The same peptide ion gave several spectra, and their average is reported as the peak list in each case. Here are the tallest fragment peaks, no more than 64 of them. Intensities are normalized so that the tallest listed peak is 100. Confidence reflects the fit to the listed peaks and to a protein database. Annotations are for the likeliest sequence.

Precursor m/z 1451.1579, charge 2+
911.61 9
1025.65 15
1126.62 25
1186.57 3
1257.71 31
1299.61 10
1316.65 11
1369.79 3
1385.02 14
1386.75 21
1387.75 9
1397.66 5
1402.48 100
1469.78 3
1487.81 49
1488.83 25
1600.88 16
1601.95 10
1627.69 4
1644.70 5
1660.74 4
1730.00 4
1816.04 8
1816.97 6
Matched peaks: 911.61 = y8; 1025.65 = y9 +N; 1126.62 = y10 +T; 1257.71 = y11 +M; 1386.75 = y12 +E; 1487.81 = y13 +T; 1600.88 = y14 +I; 1816.04 = y16 +SQ; 1644.70 = b14; 1369.79 = y12-NH3; 1469.78 = y13-H2O; 1316.65 = b12-H3PO4; 1397.66 = b12-NH3; 1627.69 = b14-NH3; 1402.48 = prec-H3PO4^2; 1387.75 = y12 13C; 1488.83 = y13 13C; 1601.95 = y14 13C; 1816.97 = y16 13C
Potential peptides:
  NFDNLS(ph)NSNSQITEMTNEQGVIPLR, 45%
  NFDNLSNS(ph)NSQITEMTNEQGVIPLR, 30%
  NFDNLSNSNS(ph)QITEMTNEQGVIPLR, 10%
The fragments leave the site open.

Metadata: The sample comes from Plasmodium falciparum. Fragmentation was carried out by CID. Expect fragment mass errors of up to 0.5 m/z.